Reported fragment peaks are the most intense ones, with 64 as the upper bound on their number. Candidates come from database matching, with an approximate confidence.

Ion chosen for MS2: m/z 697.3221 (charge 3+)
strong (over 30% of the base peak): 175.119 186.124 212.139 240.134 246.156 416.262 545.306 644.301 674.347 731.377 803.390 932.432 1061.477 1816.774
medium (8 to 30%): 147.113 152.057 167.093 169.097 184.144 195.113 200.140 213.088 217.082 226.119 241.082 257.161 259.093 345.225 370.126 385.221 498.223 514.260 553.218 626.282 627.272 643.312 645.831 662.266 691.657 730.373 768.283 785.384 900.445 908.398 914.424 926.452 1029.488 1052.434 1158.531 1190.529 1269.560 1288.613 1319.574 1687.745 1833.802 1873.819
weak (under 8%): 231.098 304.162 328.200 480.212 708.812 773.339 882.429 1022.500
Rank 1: (cam)-AKQEEKEEEEEEEAVAR, moderate, 75%
Fragment assignments:
y1	175.119
y2	246.156
y3	345.225
y4	416.262
y5	545.306
y6	674.347
y7	803.390
y8	932.432
y9	1061.477
y10	1190.529
y11	1319.574
y15	1833.802
b2	257.161
b3	385.221
b4	514.260
b5	643.312
b7	900.445
b8	1029.488
b9	1158.531
b11^2	708.812
b12^2	773.339
y3-NH3	328.200
y7-H2O	785.384
y8-H2O	914.424
y14-H2O	1687.745
y15-NH3	1816.774
y15-H2O^2	908.398
b2-NH3	240.134
b5-NH3	626.282
b7-H2O	882.429
b10-H2O	1269.560
precursor-NH3^3	691.657
int. EE-CO	231.098
int. EE-H2O	241.082
int. EE	259.093

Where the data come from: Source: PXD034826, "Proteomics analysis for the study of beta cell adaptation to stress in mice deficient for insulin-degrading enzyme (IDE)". The sample is from Mus musculus. The protease here was trypsin. These spectra were measured on timsTOF. The peak lists were processed by MaxQuant, which moves fragments of known charge to their 1+ m/z.